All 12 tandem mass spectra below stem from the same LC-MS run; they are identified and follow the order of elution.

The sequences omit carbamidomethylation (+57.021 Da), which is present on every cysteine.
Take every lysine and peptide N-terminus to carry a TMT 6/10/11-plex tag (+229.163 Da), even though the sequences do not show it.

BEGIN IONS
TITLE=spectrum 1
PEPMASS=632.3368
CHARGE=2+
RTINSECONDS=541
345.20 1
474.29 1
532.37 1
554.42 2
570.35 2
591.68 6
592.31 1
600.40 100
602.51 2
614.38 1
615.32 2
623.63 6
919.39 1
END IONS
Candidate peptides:
1. RM[Oxidation]QEEVAR: 90%
Annotated peaks:
345.20: y3
919.39: b5

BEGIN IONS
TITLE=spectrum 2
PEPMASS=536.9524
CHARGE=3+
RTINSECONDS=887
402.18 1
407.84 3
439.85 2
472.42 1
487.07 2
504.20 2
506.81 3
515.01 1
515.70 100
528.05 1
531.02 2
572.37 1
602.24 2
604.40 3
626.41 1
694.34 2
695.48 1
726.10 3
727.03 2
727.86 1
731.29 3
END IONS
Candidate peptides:
1. GDAEEM[Oxidation]AQRK: 90%
Annotated peaks:
604.40: y8²⁺
504.20: y6²⁺

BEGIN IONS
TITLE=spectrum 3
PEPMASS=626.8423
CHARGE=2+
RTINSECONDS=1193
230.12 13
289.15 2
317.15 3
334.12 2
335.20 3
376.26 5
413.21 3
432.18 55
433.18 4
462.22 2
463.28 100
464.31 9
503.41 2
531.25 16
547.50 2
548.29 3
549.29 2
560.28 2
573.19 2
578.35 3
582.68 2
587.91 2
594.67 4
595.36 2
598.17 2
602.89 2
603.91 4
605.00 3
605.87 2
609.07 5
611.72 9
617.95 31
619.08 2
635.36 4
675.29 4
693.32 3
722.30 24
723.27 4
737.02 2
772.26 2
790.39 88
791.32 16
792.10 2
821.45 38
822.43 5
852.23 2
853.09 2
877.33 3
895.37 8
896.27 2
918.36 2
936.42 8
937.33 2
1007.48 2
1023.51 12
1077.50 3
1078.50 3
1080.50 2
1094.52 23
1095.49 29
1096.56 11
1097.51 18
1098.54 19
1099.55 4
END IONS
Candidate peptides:
1. SDVSGDSK: 99%
Annotated peaks:
463.28: y2
790.39: b6
432.18: b2
821.45: y6
617.95: prec-H2O²⁺
722.30: y5
531.25: b3
791.32: b6 isotope
464.31: y2 isotope
936.42: y7
376.26: y1
822.43: y6 isotope
723.27: y5 isotope
433.18: b2 isotope
675.29: b5
635.36: y4
578.35: y3
877.33: b7
317.15: b1
560.28: y3-H2O
772.26: b6-H2O
289.15: a1
937.33: y7 isotope

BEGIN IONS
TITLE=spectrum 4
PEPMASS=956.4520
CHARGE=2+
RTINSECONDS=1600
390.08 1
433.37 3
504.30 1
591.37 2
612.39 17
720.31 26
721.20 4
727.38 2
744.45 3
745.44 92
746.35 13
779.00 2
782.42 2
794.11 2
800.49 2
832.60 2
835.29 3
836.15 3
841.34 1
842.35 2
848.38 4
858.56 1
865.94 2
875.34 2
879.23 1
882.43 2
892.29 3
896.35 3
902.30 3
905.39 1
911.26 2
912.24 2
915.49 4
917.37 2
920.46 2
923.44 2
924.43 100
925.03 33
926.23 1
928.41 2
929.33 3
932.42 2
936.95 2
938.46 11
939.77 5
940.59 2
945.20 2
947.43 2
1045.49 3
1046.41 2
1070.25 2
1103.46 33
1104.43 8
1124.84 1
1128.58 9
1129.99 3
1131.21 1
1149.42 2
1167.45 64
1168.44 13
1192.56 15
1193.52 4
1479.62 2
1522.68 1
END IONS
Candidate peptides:
1. CTGGDGAM[Oxidation]GDPGSAGK: 99%
Annotated peaks:
745.44: y6
1167.45: b10
720.31: b5
1192.56: y11
746.35: y6 isotope
1168.44: b10 isotope
721.20: b5 isotope
1193.52: y11 isotope
848.38: b7
433.37: y2
917.37: y8
591.37: y4
1479.62: b14
504.30: y3

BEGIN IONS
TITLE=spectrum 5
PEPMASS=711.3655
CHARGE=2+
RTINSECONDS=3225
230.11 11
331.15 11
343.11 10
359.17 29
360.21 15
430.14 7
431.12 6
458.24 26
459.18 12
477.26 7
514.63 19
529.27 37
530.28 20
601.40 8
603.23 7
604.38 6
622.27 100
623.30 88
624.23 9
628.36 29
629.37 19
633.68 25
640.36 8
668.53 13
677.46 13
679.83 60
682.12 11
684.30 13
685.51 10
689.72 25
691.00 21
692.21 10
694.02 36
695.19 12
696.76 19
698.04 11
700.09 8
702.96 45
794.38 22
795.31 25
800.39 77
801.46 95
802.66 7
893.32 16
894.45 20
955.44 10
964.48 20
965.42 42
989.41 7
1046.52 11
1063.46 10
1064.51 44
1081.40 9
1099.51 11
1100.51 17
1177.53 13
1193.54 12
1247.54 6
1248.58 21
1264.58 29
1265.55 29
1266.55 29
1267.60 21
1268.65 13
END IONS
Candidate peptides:
1. EVAVGDSTGMAR: 99%
Annotated peaks:
622.27: y6
800.39: b6
529.27: b3
628.36: b4
359.17: b1
458.24: b2
794.38: y8
964.48: y10
893.32: y9
331.15: a1
1063.46: y11
430.14: a2
1247.54: b11

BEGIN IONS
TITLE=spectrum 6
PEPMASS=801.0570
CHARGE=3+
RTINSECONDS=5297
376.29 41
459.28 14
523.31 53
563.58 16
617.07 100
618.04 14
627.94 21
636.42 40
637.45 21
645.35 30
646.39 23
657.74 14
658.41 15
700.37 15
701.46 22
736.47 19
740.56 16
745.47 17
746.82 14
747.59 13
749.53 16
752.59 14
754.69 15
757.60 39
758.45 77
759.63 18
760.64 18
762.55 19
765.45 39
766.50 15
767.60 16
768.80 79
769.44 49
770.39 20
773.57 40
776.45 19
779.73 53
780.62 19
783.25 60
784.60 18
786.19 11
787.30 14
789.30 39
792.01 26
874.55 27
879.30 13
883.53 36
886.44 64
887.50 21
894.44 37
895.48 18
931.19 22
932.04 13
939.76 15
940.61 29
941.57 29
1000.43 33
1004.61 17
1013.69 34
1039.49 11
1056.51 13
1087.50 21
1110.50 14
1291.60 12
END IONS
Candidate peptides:
1. NATELQNSGM[Oxidation]SEEELM[Oxidation]K: 99%
Annotated peaks:
758.45: b5 or y11²⁺
886.44: b6
523.31: y2
376.29: y1
636.42: y3
765.45: y4
894.44: y5
883.53: b14²⁺
1013.69: b16²⁺
1000.43: b7
645.35: b4
874.55: b14-H2O²⁺
931.19: b15-H2O²⁺
701.46: y10²⁺
887.50: b6 isotope
1087.50: b8
637.45: y3 isotope
895.48: y5 isotope
1004.61: b16-H2O²⁺
745.47: b12-H2O²⁺
749.53: y11-H2O²⁺
766.50: y4 isotope
754.69: b12²⁺
657.74: y9²⁺
1110.50: y7
1291.60: b10

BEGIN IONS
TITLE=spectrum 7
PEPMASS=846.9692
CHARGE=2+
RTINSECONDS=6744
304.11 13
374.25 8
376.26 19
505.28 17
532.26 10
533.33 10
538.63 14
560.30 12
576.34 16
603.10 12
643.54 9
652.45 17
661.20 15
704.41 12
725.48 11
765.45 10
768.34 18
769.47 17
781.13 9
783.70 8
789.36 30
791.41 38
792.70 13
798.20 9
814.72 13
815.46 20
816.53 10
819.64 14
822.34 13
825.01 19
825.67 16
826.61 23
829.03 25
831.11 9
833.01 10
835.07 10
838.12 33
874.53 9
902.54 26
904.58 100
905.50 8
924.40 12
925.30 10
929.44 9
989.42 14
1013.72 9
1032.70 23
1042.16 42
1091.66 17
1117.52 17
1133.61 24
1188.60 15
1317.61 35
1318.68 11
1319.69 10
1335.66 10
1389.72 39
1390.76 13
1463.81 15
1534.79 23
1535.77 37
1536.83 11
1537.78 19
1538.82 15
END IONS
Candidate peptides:
1. GSWTQLSQAEK: 99%
Annotated peaks:
904.58: y6
1389.72: y10-NH3
791.41: y5
1317.61: b10
838.12: prec-H2O²⁺
789.36: b5
902.54: b6
1133.61: y8
1032.70: y7
376.26: y1
1117.52: b8
505.28: y2
576.34: y3
1188.60: b9
661.20: b4
989.42: b7
1390.76: y10-NH3 isotope
704.41: y4
560.30: b3
1318.68: b10 isotope
532.26: a3
1319.69: y9
905.50: y6 isotope
374.25: b2

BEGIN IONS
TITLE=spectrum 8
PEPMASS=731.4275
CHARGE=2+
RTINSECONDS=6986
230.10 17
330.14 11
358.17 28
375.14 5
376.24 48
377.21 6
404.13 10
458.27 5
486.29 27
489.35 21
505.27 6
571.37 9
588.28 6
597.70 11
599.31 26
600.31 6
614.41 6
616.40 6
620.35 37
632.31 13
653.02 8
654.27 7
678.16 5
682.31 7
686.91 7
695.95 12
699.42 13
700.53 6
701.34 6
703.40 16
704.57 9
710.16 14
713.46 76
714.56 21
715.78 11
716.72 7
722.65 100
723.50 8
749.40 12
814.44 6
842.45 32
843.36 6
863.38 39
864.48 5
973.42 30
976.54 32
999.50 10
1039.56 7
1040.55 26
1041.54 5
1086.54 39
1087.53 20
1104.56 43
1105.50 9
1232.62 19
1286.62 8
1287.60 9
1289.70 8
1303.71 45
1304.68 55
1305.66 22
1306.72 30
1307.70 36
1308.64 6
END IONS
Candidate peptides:
1. QQLNEMLK: 99%
Annotated peaks:
722.65: prec-H2O²⁺
713.46: b4
376.24: y1
1104.56: y7
863.38: y5
1086.54: b7
620.35: y3
976.54: y6
842.45: b5
973.42: b6
358.17: b1
486.29: b2
599.31: b3
489.35: y2
714.56: b4 isotope
749.40: y4
330.14: a1
571.37: a3
1105.50: y7 isotope
600.31: b3 isotope
377.21: y1 isotope
814.44: a5
843.36: b5 isotope
458.27: a2
864.48: y5 isotope
375.14: y4²⁺

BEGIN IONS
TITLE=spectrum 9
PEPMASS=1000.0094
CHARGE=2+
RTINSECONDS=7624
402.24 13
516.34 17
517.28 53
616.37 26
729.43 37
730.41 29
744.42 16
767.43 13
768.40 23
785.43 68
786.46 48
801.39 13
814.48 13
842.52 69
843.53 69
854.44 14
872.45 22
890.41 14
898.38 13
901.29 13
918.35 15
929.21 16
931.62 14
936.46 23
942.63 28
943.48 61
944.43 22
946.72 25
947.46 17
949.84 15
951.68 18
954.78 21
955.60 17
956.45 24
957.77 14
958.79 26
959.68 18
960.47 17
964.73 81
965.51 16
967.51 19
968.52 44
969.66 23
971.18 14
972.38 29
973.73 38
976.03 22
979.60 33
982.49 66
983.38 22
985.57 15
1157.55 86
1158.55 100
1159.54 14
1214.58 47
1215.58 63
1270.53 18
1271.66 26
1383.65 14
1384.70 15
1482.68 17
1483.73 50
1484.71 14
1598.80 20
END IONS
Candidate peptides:
1. GDDVLLPCDQPSNLAR: 90%
Annotated peaks:
1157.55: y10
842.52: b6
785.43: y7
517.28: b3
1214.58: b9
729.43: b5
616.37: b4
768.40: y7-NH3
1270.53: y11
1482.68: y13
1384.70: y12 isotope
1383.65: y12
814.48: a6
767.43: y7-H2O
402.24: b2

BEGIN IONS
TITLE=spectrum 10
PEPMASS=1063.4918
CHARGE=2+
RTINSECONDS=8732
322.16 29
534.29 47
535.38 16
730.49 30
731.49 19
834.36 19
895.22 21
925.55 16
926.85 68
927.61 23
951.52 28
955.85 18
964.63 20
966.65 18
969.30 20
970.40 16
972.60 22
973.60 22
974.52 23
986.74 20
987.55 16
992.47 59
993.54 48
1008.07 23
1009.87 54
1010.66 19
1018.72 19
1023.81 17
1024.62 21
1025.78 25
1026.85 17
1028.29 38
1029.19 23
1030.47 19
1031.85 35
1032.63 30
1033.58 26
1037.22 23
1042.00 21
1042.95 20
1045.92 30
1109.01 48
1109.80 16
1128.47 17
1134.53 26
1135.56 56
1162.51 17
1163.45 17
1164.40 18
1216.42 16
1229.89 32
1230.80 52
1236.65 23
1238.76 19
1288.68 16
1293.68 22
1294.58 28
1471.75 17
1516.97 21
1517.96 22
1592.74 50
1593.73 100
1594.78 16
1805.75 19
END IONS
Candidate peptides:
1. ECLSSADGIMPSDPDFR: 90%
Annotated peaks:
992.47: b7
1592.74: b13
534.29: y4
322.16: y2
1134.53: y10
974.52: b7-H2O
1293.68: b10
1162.51: b9
535.38: y4 isotope

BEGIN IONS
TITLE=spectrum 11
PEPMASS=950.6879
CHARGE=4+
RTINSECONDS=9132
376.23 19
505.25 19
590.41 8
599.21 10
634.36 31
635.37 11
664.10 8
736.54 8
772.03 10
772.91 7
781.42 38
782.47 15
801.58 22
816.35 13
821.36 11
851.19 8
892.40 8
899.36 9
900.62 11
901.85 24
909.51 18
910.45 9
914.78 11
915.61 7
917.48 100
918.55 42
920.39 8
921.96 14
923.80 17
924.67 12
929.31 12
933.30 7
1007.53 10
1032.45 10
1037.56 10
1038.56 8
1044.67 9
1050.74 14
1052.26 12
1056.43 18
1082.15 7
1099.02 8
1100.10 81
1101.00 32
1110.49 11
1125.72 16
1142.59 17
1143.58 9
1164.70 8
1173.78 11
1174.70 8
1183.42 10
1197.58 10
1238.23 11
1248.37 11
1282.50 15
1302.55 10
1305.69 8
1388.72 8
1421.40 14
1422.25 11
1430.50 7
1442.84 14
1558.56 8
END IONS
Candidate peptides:
1. ELDQTTPQYM[Oxidation]ENM[Oxidation]EQVFEQCQQFEEK: 99%
Annotated peaks:
917.48: b6
1100.10: b16²⁺
918.55: b6 isotope
781.42: y4
634.36: y3
801.58: y10²⁺
505.25: y2
376.23: y1
909.51: y5
1142.59: b8
782.47: y4 isotope
921.96: b13²⁺
1050.74: b15²⁺
816.35: b5
635.37: y3 isotope
1110.49: y15²⁺
1173.78: b17²⁺
1238.23: b18²⁺
1248.37: y17²⁺
1302.55: b19²⁺
1197.58: y7
1037.56: y6
910.45: y5 isotope
1143.58: b8 isotope
1305.69: b9
1038.56: y6 isotope
1164.70: b17-H2O²⁺
892.40: y5-NH3
851.19: y11²⁺

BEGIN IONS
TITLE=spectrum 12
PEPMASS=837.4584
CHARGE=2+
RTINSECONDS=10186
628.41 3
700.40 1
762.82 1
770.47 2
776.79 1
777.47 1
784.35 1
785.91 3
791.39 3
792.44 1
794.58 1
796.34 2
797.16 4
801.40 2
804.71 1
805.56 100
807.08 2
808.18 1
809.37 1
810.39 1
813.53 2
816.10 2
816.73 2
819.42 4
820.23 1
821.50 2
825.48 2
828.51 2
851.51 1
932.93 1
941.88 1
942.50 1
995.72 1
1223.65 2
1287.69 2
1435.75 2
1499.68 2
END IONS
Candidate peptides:
1. ENQM[Oxidation]LLSLLPDR: 90%
Annotated peaks:
1287.69: b9
828.51: prec-H2O²⁺

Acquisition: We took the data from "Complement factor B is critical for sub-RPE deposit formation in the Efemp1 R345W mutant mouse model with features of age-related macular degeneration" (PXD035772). Material from Mus musculus was analysed. Whole eyes minus lens; reduction, alkylation, ethanol-chloroform precipitation, trypsin digestion, TMT11 labelling, pooled, high-pH reversed-phase fractionation into 12 fractions, SPS-MS3 on Orbitrap Fusion Lumos. Proteins were digested with trypsin. Run on Orbitrap Fusion Lumos, fragmented with CID. Fragments were measured at unit resolution, so match them within 0.5 m/z.